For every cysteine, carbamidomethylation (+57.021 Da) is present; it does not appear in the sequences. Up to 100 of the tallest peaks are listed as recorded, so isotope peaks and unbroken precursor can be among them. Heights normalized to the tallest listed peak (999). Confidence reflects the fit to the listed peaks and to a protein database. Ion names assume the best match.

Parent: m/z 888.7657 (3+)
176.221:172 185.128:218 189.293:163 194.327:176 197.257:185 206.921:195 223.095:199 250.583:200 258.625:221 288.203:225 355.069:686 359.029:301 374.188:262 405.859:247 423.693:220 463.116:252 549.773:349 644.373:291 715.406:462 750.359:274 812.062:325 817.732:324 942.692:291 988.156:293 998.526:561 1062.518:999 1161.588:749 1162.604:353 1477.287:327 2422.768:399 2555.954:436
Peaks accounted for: 288.203 [y2+], 644.373 [y6+], 715.406 [y7+], 1062.518 [y10+], 1161.588 [y11+], 185.128 [b2+], 998.526 [y10-CH4SO+]
Candidate peptides: {"LALADAGDTVEDANFVEAM[Oxidation]ADAGILR": "uncertain"}
Neutral mass: 2663.275 Da

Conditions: Source species: Mus musculus. Recorded for this sample: material: RNA pull-down eluate from differentiated neuronal cell lysate; extract: desthiobiotinylated RNA affinity purification. The sample was digested using trypsin. Source instrument: Q Exactive HF. Note that fragments of known charge are reported as if singly charged.